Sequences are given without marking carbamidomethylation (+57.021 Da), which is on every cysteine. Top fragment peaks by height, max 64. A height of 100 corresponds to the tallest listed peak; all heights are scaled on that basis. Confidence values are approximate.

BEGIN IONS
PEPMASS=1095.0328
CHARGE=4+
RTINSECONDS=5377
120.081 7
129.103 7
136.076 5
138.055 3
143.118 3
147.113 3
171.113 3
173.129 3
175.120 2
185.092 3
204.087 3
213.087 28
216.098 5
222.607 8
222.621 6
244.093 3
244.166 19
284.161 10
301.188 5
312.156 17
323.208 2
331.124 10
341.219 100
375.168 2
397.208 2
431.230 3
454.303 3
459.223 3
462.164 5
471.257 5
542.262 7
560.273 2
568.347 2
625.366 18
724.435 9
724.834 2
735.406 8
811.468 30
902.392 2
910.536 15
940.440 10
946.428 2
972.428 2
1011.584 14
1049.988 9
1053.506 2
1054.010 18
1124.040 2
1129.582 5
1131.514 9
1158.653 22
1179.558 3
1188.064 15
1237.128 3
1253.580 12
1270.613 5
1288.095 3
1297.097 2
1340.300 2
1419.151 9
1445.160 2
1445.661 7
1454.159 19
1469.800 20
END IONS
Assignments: 120.081 -> immonium F, 129.103 -> y1-18, 136.076 -> immonium Y, 147.113 -> y1, 171.113 -> y3^2, 185.092 -> b3-18^2, 213.087 -> int PD, 216.098 -> int SQ, 244.093 -> int QD, 244.166 -> y2, 312.156 -> int PDV, 323.208 -> y3-18, 331.124 -> int SQD, 341.219 -> y3, 454.303 -> y4, 459.223 -> int PDVF, 462.164 -> int MSQD, 560.273 -> int PDVFT, 568.347 -> y5, 625.366 -> y6, 724.435 -> y7, 724.834 -> b12^2, 735.406 -> y14^2, 811.468 -> y8, 910.536 -> y9, 972.428 -> b8, 1011.584 -> y10, 1049.988 -> b19^2, 1131.514 -> b20^2, 1158.653 -> y11, 1179.558 -> b21-17^2, 1188.064 -> b21^2, 1253.580 -> b22^2, 1288.095 -> b23-18^2, 1297.097 -> b23^2, 1445.160 -> b26-18^2, 1445.661 -> b26-18^2 M+1, 1454.159 -> b26^2, 1469.800 -> y14
Putative peptide: EKEEAQQEYLEAVTQGHGAYLMSQDAPDVFTVSVGNLPPK at M+1
Estimated probability: 90%
Mods: none
Molecular formula: C192H295N49O66S
Monoisotopic mass: 4375.0954 Da
Share of listed intensity explained: 79%
Bonds covered: 19 of 39
Taxon: Homo sapiens
Precursor neutral mass: 4376.102 Da (M+1 peak)
Order not fixed by the main ion series: E1-E8, Y9-A12, V13-A19, Q24-A26, P27-V29

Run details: The specimen is from Homo sapiens. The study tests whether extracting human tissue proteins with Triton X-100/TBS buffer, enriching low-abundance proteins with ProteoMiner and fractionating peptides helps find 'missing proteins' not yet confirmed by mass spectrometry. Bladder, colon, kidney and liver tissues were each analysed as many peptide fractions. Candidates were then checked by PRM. Sample details: material: kidney tissue; method: LC-MS/MS, Q Exactive HF. Digestion protease: trypsin. MS2 fragmentation method: HCD.